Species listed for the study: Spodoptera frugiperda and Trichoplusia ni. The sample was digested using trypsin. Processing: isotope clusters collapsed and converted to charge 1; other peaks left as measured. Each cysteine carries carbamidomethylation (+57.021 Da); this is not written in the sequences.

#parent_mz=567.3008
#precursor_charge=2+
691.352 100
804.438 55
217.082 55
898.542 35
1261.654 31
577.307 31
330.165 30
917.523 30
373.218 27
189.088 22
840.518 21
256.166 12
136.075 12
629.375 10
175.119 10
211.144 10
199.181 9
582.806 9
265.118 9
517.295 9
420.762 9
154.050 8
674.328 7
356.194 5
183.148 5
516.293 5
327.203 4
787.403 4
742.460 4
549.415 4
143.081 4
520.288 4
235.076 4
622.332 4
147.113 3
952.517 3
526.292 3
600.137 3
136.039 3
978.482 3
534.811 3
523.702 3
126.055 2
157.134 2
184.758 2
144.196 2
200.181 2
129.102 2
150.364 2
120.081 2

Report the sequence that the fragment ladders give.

Precursor m/z 567.3008, charge 2+, neutral mass 1132.587 Da.

From the C-terminus, the y series, with water plus one proton (19.018) as its origin:
y1 175.119: +156.101 = R
y3 373.218: +198.099 = a gap that could be P + T
y4 520.288: +147.070 = F
y5 577.307: +57.019 = G
y6 691.352: +114.045 = N
y7 804.438: +113.086 = L/I
y8 917.523: +113.085 = L/I
Last y ion to whole peptide (MH+): 216.07 = a gap that could be D + T, or E + S

b ions, from the N-terminus, starting at a proton (1.007):
b2 217.082: +216.075 = a gap that could be D + T, or E + S
b3 330.165: +113.083 = L/I

That gives [216.075]LLNGF[198.099]R; these steps do not settle the rest. Any L could be I.

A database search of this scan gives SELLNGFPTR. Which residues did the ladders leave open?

- SE: calculated 216.075, observed 216.075
- PT: calculated 198.100, observed 198.099
The peptide's calculated mass is 1132.588 Da.

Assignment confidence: near certain
Assignments: 691.352 y6; 804.438 y7; 217.082 b2; 577.307 y5; 330.165 b3; 917.523 y8; 373.218 y3; 189.088 a2; 175.119 y1; 674.328 y6-NH3; 356.194 y3-NH3; 787.403 y7-NH3; 520.288 y4; 120.081 imm. F